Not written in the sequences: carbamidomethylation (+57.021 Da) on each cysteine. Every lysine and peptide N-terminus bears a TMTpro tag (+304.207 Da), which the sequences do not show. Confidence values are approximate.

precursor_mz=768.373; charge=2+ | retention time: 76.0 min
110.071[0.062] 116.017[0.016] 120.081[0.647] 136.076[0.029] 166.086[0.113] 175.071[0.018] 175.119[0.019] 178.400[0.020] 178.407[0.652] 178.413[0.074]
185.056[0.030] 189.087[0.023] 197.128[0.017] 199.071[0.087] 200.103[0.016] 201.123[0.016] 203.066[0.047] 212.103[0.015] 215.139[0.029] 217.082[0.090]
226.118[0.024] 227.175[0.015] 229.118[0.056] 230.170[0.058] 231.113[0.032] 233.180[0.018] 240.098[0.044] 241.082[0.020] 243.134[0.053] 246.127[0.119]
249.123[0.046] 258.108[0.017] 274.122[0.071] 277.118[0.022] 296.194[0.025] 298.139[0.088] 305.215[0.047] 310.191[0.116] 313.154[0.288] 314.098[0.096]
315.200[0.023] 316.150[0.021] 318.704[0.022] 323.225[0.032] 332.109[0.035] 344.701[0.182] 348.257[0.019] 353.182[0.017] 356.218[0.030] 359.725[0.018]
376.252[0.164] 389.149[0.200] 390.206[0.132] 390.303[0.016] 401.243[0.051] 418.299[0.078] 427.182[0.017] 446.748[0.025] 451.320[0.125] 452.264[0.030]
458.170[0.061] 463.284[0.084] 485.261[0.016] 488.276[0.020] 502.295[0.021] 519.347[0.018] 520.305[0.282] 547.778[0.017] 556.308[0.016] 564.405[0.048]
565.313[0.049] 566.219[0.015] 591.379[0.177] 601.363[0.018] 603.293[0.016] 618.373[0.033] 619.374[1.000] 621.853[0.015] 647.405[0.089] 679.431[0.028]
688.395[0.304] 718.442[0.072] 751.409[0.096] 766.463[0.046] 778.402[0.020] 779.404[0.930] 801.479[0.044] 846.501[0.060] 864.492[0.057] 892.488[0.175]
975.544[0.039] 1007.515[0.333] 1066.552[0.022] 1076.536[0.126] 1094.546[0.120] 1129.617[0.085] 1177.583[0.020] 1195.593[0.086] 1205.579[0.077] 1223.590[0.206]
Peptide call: ASGVCIDSEFF - 0.99
Modified residues: only the fixed ones
Elemental formula: C62[13C]7H103N13[15N]2O22S
Explained intensity: 65%
Cleavages seen: 10 of 10
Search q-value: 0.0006
Protein's organism: Homo sapiens
Measured neutral mass: 1534.731 Da
Specificity: one end was not made by the enzyme
Stretches of unproven order: none
Explained peaks: 166.086: y1, 313.154: y2, 376.252: b1, 463.284: b2, 520.305: b3, 619.374: b4, 779.404: b5, 892.488: b6, 1007.515: b7, 1094.546: b8, 1223.590: b9, 502.295: b3-H2O, 601.363: b4-H2O, 1076.536: b8-H2O, 1205.579: b9-H2O, 348.257: a1, 591.379: a4, 751.409: a5, 864.492: a6, 1066.552: a8, 1195.593: a9, 175.071: internal DS-CO, 185.056: internal DS-H2O, 189.087: internal SE-CO, 199.071: internal SE-H2O, 201.123: internal ID-CO, 203.066: internal DS, 217.082: internal SE, 229.118: internal ID, 246.127: internal CI-CO, 249.123: internal EF-CO, 274.122: internal CI, 277.118: internal EF, 298.139: internal IDS-H2O, 314.098: internal DSE-H2O, 316.150: internal IDS, 332.109: internal DSE, 389.149: internal CID, 120.081: immonium F, 305.215: cleaved tag

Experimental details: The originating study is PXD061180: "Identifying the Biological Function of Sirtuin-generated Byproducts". The sample is from Homo sapiens. Sample conditions: strain: HCT116; material: cell lysate; extract: soluble fraction after 48-58 °C heat gradient; multiplexed treatments: water control, O-acetyl-ADP-ribose, ADP-ribose, nicotinamide, NAD, AMP (1 mM each). Proteins were proteolysed with trypsin. The measurements used Orbitrap Fusion Lumos as the mass spectrometer and HCD for fragmentation.